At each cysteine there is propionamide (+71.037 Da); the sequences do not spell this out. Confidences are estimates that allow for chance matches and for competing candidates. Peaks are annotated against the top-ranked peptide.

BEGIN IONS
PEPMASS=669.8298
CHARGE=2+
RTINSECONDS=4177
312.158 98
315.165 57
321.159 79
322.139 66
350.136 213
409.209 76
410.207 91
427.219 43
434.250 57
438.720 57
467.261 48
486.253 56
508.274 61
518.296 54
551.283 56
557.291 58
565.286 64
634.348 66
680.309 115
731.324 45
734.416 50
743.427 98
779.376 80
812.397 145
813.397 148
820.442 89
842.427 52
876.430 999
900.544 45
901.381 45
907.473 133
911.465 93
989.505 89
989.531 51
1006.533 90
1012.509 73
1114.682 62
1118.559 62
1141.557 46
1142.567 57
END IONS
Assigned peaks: 321.159 -> y2 +CK, 434.250 -> y3 +L, 565.286 -> y4 +M, 680.309 -> y5 +D, 779.376 -> y6 +V, 876.430 -> y7 +P, 438.720 -> y7^2, 989.505 -> y8 +I, 1118.559 -> y9 +E, 350.136 -> b3 +GYE, 486.253 -> y8-H2O^2, 322.139 -> a3
Peptide call: GYEIPVDMLCK - confident
Modifications: only the fixed ones; Elemental formula: C59H95N13O18S2; Calculated monoisotopic mass: 1337.6359 Da; Share of listed intensity explained: 49%; Bonds covered: 8 of 10; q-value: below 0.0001; Taxon: Homo sapiens; Measured neutral mass: 1337.645 Da

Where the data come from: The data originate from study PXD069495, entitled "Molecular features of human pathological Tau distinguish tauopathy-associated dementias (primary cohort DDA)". Sampled organism(s): Homo sapiens. The sample: material: cerebral cortex; clinical group: chronic traumatic encephalopathy; extract: sarkosyl-insoluble fraction. Protein cleavage by trypsin. Instrument for these spectra: timsTOF Pro.